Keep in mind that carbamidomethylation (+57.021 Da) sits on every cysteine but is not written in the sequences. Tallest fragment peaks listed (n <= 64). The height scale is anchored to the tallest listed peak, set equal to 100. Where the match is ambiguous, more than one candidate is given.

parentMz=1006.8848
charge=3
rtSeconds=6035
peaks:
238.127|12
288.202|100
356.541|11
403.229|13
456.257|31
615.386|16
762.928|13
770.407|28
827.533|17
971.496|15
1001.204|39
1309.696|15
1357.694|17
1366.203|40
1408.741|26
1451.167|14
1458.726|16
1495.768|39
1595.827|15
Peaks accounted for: 288.202 is y2, 403.229 is y3, 615.386 is y5, 827.533 is y7, 1408.741 is y13, 1495.768 is y14, 456.257 is b4, 770.407 is b7, 1366.203 is b26++, 1357.694 is b26-NH3++, 1001.204 is prec-NH3+++
First choice: RLADSLNKEGVQLVSGGTDNHLVLVDLR [probable]
Molecular formula: C129H220N40O43
Monoisotopic mass: 3017.6258 Da
Precursor mass error: +2.2 ppm
Backbone bonds with an ion: 8 of 27
Protein match: Serine hydroxymethyltransferase (glyA, A0ABM5M243)
Organism: Bacillus atrophaeus
Neutral mass: 3017.633 Da

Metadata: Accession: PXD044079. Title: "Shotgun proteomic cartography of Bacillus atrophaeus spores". The sample derives from Bacillus atrophaeus ATCC 9372. Protease for the digest: trypsin. The mass spectrometer used for acquisition was Q Exactive HF.